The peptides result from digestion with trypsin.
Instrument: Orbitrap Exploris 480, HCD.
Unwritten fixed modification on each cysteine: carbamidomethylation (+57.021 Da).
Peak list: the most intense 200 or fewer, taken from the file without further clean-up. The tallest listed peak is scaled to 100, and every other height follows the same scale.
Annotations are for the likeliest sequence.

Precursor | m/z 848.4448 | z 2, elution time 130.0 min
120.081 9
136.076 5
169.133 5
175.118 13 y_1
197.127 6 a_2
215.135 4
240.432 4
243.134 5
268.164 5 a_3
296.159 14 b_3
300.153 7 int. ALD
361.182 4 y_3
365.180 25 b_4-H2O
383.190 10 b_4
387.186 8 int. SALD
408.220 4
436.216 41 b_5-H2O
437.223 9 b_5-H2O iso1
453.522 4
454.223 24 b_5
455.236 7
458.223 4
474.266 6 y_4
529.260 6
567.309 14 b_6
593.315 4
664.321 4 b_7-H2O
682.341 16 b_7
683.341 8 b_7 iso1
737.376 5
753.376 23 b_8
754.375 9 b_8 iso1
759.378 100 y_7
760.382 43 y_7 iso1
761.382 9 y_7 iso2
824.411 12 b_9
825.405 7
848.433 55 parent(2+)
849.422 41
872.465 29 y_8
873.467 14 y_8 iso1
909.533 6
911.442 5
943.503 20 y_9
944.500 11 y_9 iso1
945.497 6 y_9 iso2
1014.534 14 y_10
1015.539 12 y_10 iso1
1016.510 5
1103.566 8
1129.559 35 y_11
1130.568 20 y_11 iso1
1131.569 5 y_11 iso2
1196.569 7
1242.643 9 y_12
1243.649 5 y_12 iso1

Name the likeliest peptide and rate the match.
1. (-17.03)-QLASALDAALPGMIADR (prob. 0.99)

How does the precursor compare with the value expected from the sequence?
Using the theoretical m/z of 848.4404, one obtains an error of +5.2 ppm.

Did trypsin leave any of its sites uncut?
Count: 0.